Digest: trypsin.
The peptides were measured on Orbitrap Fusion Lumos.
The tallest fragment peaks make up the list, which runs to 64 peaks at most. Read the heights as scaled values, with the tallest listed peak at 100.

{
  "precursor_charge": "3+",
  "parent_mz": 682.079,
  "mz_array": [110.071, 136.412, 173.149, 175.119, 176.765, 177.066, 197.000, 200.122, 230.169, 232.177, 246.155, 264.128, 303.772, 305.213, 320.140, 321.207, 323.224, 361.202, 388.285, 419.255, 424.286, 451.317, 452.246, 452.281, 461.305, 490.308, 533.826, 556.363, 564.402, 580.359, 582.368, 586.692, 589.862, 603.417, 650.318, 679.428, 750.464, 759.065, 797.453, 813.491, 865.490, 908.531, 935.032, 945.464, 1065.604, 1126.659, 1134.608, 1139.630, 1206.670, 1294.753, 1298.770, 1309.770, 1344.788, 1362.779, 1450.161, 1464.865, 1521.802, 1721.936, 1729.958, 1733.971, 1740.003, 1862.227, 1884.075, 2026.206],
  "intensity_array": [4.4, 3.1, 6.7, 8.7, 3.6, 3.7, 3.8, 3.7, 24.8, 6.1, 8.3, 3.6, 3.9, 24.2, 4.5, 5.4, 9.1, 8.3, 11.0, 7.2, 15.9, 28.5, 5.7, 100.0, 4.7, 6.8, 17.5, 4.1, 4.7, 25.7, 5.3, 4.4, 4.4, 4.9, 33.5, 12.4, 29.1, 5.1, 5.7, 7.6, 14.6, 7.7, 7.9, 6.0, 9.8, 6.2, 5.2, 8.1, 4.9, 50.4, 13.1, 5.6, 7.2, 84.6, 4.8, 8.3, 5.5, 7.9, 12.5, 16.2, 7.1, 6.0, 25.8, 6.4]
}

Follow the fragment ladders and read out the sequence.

Precursor record: m/z 682.079 | charge 3+ | neutral mass 2043.215 Da.

y series, reading in from the C-terminus, initial value water plus a proton (19.018):
y1 451.317: +432.299 = K(+304.21)
y2 580.359: +129.042 = E
y3 679.428: +99.069 = V
y4 750.464: +71.036 = A
y5 865.490: +115.026 = D
y7 1065.604: +200.114 = tentatively L/I + S, or T + V, order unknown
Taking the last y ion from MH+ leaves 978.62 = a stretch that the mass alone does not identify

We read the b series from the N-terminus, starting from a proton (1.007):
b1 419.255: +418.248 = N with the terminal +304.21
b 1294.753: +875.498 = a stretch that the mass alone does not identify
b 1464.865: +170.112 = tentatively A + V, or G + L/I, order unknown
Gap between the last b ion and the whole peptide (MH+, less water): 561.35 = tentatively E + K(+304.21), order unknown

From b 419.255, y 1065.604 and the neutral mass: 560.37 = tentatively K(+304.21) + Q, order unknown

These singly charged ions give only part of the sequence: [TMTpro]-N(560.37 Da)(200.114 Da)DAVEK[TMTpro].

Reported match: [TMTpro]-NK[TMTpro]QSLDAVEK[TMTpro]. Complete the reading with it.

K[TMTpro]Q accounts for the 560.37 gap (calc. 560.361).
SL accounts for the 200.114 gap (calc. 200.116).
Its calculated mass is 2043.215 Da, and the precursor gives 2043.215.

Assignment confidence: 0.99
Fragment ions: 305.213 (whole tag), 419.255 (b1), 451.317 (y1), 490.308 (b3^2), 533.826 (b4^2), 580.359 (y2), 679.428 (y3), 750.464 (y4), 797.453 (b9^2), 813.491 (y9^2), 865.490 (y5), 1065.604 (y7), 1294.753 (b6), 1464.865 (b8)